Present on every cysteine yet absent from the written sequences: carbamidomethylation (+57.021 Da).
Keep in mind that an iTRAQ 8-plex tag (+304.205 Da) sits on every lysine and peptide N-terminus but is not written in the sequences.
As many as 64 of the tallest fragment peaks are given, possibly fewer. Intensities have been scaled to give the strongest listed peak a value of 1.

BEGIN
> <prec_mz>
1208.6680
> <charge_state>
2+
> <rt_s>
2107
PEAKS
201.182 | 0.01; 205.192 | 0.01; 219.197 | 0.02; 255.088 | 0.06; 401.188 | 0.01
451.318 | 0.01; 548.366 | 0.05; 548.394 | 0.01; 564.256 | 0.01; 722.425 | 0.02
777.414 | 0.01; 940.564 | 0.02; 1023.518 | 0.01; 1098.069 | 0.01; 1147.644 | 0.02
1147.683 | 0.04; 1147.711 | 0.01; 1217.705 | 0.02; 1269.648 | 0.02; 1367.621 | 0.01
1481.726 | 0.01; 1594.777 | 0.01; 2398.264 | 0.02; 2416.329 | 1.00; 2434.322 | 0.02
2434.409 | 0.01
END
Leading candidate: LRPTLFDVFGEDSSPK, probability 90%
Elemental formula: C96[13C]14H174N26[15N]2O32; Error: -1.9 ppm; Cleavages seen: 5 of 15; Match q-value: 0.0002; Protein's organism: Arachis hypogaea
Peak annotations:
y2: 548.366
b7: 1147.683
y4: 722.425
y9: 1269.648
y1: 451.318
y7: 1023.518

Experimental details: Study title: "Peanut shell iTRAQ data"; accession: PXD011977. Origin (species): Arachis hypogaea. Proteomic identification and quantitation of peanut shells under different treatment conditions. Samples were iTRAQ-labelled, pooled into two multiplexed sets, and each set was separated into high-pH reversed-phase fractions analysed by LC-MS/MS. Sample details: run type: fraction series; material: shell; extract: high-pH reversed-phase peptide fraction; itraq channels: mixed treatment conditions. Cleavage enzyme: trypsin. The peptides were measured on TripleTOF 5600.